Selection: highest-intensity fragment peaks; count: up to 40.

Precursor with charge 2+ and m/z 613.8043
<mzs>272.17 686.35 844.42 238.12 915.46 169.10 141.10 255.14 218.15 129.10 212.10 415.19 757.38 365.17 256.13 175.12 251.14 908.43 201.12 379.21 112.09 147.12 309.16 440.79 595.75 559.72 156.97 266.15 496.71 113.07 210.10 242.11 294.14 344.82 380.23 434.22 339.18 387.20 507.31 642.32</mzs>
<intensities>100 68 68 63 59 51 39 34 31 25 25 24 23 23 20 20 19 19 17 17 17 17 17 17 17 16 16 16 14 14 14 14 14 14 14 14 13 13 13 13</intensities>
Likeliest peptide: (ac)-ATPASAPTSEPR
P(correct): 0.99
Alternatives: none
Molecular formula: C51H83N15O20
Calculated mass: 1225.5939 Da
Precursor error: +0.1 ppm
Share of listed intensity explained: 49%
Bonds covered: 6 of 11
Source protein: ABC-type transporter, permease components (Cgl0811, Q8NS68)
Position in protein: 2-13
Measured neutral mass: 1225.594 Da
Residues whose order the peaks leave open: A1-P3, P7-E10
Annotated peaks: 112.09 [R-NH3 immonium], 175.12 [y1], 238.12 [internal-PAS-H2O], 255.14 [y2-NH3], 256.13 [internal-PAS], 272.17 [y2], 294.14 [b3-H2O], 415.19 [internal-PTSE], 686.35 [y6], 757.38 [y7], 844.42 [y8], 915.46 [y9]

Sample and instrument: In terms of species, the sample is from Corynebacterium glutamicum ATCC 13032. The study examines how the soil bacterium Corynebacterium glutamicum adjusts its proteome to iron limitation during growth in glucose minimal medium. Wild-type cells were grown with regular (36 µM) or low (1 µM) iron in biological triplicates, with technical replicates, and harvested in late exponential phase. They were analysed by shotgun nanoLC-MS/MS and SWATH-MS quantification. Recorded for this sample: strain: ATCC 13032; genotype: wild type; material: cells; medium: glucose minimal medium; time: late exponential phase; treatment: regular iron; dose: 36 µM iron. The digesting enzyme was trypsin. What were the spectra measured on? TripleTOF 6600.